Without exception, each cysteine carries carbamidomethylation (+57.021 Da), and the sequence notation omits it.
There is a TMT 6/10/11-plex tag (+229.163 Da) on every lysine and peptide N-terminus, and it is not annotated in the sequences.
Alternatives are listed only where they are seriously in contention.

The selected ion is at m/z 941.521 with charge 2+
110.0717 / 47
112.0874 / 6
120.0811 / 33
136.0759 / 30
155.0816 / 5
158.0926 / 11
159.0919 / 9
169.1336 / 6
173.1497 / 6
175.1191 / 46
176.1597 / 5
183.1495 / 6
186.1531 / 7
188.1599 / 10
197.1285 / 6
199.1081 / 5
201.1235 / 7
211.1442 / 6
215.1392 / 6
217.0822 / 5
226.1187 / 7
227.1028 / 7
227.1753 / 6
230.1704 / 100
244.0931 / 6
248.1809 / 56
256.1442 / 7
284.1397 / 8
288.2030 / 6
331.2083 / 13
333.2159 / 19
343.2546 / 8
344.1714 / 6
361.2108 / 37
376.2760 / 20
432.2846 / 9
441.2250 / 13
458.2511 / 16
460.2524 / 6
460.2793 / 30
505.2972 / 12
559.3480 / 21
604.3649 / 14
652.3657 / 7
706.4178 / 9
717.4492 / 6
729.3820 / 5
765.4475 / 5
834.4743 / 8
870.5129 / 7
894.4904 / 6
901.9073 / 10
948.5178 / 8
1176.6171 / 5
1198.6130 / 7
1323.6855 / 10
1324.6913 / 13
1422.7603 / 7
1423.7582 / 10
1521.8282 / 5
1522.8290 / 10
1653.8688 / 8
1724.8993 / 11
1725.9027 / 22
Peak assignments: [(230.1704, "cleaved tag"), (175.1191, "y1"), (361.2108, "b1"), (120.0811, "Imm-F"), (460.2793, "b2"), (136.0759, "Imm-Y"), (559.3480, "b3"), (333.2159, "a1"), (458.2511, "y3"), (441.2250, "y3-NH3"), (1324.6913, "y10 isotope"), (158.0926, "y1-NH3"), (1423.7582, "y11 isotope"), (1323.6855, "y10"), (1522.8290, "b11 isotope"), (432.2846, "a2"), (706.4178, "b4"), (159.0919, "Imm-W"), (948.5178, "b6"), (834.4743, "b5"), (1422.7603, "y11"), (1198.6130, "b8"), (112.0874, "Imm-R-NH3"), (344.1714, "y2-NH3"), (1521.8282, "b11"), (1176.6171, "y9")]
Ranked matches:
- MVVFQNYSLLPWR - 0.99
Modifications: only the fixed ones; Formula: C87[13C]4H137N20[15N]O20S; Intensity explained: 55%; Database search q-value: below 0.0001; Protein's organism: Synechococcus elongatus; Order not fixed by the main ion series: Y7-S8

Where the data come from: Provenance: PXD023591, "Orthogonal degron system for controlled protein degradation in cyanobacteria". The sample material stems from Synechococcus elongatus PCC 7942 = FACHB-805. Recorded for this sample: strain: PCC 7942; method: TMT labelling, nanoLC-MS/MS Q Exactive HF-X, HCD DDA; mixed conditions: uninduced, 2 h induced, 4 h induced degron system (3 replicates each). Proteolytic enzyme: trypsin.